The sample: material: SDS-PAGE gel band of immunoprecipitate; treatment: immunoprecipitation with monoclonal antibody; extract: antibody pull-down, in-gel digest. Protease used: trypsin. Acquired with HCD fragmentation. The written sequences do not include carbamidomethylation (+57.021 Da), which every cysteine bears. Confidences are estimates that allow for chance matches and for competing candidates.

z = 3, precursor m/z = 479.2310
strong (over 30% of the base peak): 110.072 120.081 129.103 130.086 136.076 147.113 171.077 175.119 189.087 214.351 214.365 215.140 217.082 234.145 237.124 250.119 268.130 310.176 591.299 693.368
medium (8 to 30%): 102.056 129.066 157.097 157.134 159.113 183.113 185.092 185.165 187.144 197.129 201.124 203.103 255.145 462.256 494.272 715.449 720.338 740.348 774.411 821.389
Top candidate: TDPSTLTEEEVSK (prob. 99%)
Modifications: none; Mass error: -1.0 ppm; Share of listed intensity explained: 35%; Cleavages seen: 7 of 12; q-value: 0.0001; Order taken from the database: T1-D2, P3-L6, E10-V11
Interpreted peaks:
m/z 129.10: y1-H2O+
m/z 147.11: y1+
m/z 234.15: y2+
m/z 591.30: y5+
m/z 130.09: y1-NH3+
m/z 217.08: b2+
m/z 189.09: a2+
m/z 720.34: y6+
m/z 102.06: immonium E
m/z 821.39: y7+
m/z 462.26: y4+